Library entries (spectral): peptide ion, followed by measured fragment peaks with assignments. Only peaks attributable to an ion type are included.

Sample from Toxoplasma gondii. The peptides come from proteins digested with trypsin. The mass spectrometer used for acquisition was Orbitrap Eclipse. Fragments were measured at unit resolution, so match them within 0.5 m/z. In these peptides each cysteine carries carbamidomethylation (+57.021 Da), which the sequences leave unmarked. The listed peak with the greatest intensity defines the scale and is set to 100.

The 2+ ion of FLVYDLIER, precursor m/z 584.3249
-----
> 86.07 41 [L/I immonium]
> 136.06 19 [Y immonium]
> 175.10 17 [y1]
> 233.16 84 [a2]
> 261.22 64 [b2]
> 360.23 11 [b3]
> 417.35 9 [y3]
> 530.38 25 [y4]
> 531.51 7 [y4 iso1]
> 645.47 31 [y5]
> 646.47 5 [y5 iso1]
> 808.49 85 [y6]
> 809.53 35 [y6 iso1]
> 907.61 100 [y7]
> 908.64 46 [y7 iso1]
> 1020.58 11 [y8]
> 1021.68 4 [y8 iso1]
-----
Estimated probability: 99%

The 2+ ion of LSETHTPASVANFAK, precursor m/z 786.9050
-----
> 110.08 17 [H immonium]
> 120.11 14 [F immonium]
> 129.16 13 [y1-H2O]
> 147.16 15 [y1]
> 218.20 13 [y2]
> 312.19 6 [b3-H2O]
> 365.27 10 [y3]
> 413.28 4 [b4-H2O]
> 431.30 4 [b4]
> 479.34 14 [y4]
> 480.35 5 [y4 iso1]
> 540.38 23 [a5]
> 550.40 21 [y5 or b5-H2O]
> 563.04 22 [y11-H2O++]
> 568.39 18 [b5]
> 569.35 8 [b5 iso1]
> 572.03 14 [y11++]
> 613.58 13 [y12-H2O++]
> 622.60 8 [y12++]
> 641.44 12 [a6]
> 651.44 17 [b6-H2O]
> 652.41 10 [b6-H2O iso1]
> 669.44 44 [b6]
> 670.40 20 [b6 iso1]
> 730.66 16 [y14++]
> 736.51 6 [y7]
> 778.28 100 [prec-H2O++]
> 807.57 5 [y8]
> 887.59 5 [y9-NH3]
> 904.62 86 [y9]
> 905.62 52 [y9 iso1]
> 1005.69 32 [y10]
> 1006.70 24 [y10 iso1]
> 1094.67 7 [b11]
> 1095.69 5 [b11 iso1]
> 1142.72 10 [y11]
> 1143.74 8 [y11 iso1]
> 1208.74 8 [b12]
> 1209.75 7 [b12 iso1]
-----
Estimated probability: 99%

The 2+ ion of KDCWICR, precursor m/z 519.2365
-----
> 86.03 17 [L/I immonium]
> 101.07 9 [a1]
> 157.13 5 [y1-H2O]
> 158.12 7 [y1-NH3]
> 175.12 23 [y1]
> 226.01 18 [b2-H2O]
> 244.14 17 [b2]
> 335.18 10 [y2]
> 431.30 16 [y3-NH3]
> 432.15 5 [y3-NH3 iso1]
> 448.26 25 [y3]
> 449.27 8 [y3 iso1]
> 510.58 35 [prec-H2O++]
> 511.20 19 [prec-NH3++]
> 634.38 26 [y4]
> 635.22 14 [y4 iso1]
> 703.40 10 [b5]
> 777.38 4 [y5-NH3]
> 794.44 66 [y5]
> 795.37 28 [y5 iso1]
> 909.43 100 [y6]
> 910.44 63 [y6 iso1]
-----
Estimated probability: 99%